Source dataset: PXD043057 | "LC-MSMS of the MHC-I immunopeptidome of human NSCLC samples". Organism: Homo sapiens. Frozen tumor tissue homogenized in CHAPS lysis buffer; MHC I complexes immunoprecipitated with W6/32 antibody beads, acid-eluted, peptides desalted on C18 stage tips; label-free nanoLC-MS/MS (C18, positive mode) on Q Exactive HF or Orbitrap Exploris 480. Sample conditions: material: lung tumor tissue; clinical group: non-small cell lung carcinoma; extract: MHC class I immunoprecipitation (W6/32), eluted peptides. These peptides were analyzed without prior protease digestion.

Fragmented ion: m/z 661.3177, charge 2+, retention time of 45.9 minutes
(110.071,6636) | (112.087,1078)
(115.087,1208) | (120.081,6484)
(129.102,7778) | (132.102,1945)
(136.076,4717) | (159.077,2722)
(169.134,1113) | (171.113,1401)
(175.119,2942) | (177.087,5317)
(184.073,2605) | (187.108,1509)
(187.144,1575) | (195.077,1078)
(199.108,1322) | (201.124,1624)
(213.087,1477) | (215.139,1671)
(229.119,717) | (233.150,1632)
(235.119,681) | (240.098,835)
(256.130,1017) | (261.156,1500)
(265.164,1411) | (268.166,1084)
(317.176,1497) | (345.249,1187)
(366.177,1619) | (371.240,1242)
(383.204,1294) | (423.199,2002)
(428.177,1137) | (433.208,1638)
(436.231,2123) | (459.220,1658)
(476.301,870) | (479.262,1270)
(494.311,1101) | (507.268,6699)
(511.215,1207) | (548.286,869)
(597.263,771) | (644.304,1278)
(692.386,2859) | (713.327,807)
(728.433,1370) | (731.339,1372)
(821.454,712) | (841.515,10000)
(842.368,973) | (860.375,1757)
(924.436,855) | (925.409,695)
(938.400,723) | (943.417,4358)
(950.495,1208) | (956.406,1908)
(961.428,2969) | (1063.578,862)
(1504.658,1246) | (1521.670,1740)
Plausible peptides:
1. TPFSPNSETLASA [very high, 99%]
Error: +0.8 ppm
Bond coverage: 7 of 12
Protein's organism: Homo sapiens
Precursor neutral mass: 1320.621 Da
Explained peaks:
120.08	imm. F
177.09	y2+
943.42	b9-H2O+
961.43	b9+
159.08	y2-H2O+
860.38	b8+
433.21	b4+
171.11	a2+
731.34	b7+
199.11	b2+
644.30	b6+
428.18	internal PNSE
842.37	b8-H2O+
713.33	b7-H2O+